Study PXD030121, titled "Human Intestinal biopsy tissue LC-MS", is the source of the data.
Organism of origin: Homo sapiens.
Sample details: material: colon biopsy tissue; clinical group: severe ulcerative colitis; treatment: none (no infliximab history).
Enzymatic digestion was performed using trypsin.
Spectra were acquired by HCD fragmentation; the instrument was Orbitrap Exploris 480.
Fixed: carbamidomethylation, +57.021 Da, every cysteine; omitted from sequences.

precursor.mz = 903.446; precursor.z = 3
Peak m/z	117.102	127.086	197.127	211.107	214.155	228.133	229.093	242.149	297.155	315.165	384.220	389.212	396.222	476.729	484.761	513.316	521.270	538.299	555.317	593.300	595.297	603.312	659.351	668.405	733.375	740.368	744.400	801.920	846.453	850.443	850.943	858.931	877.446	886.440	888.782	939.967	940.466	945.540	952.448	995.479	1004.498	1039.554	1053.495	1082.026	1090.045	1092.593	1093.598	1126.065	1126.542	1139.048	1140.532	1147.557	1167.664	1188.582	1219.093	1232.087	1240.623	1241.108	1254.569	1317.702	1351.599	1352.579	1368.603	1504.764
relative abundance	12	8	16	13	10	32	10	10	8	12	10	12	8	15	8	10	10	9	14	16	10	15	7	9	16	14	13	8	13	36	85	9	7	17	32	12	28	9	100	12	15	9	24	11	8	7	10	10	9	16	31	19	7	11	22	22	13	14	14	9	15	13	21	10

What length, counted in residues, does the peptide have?
It contains 27 residues.

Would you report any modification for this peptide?
Yes. On the peptide: carbamylation on K5.

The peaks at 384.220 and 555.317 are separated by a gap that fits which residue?
The gap amounts to 171.097; the matching residue is lysine (K) with carbamylation at residue mass 171.101.

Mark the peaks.
389.212 -> y4, 593.300 -> y6 +GF, 297.155 -> y6²⁺, 740.368 -> y7 +F, 952.448 -> y9 +PD, 476.729 -> y9²⁺, 1053.495 -> y10 +T, 1140.532 -> y11 +S, 1254.569 -> y12 +N, 1368.603 -> y13 +N, 242.149 -> b2 +QI, 384.220 -> b4 +AA, 555.317 -> b5 +K(+43.01), 668.405 -> b6 +I, 484.761 -> b10²⁺, 1039.554 -> b11 +A, 315.165 -> y3-NH3, 1351.599 -> y13-NH3, 538.299 -> b5-NH3, 214.155 -> a2, 228.133 -> int. IGG

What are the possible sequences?
1. QIAAK(+43.01)IGGDAATTVNNSTPDFGFGGQK, 0.90

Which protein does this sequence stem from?
Far upstream element-binding protein 2 (KHSRP, Q92945), residues 83 to 109.

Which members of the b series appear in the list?
b2, b4, b5, b6, b10 and b11.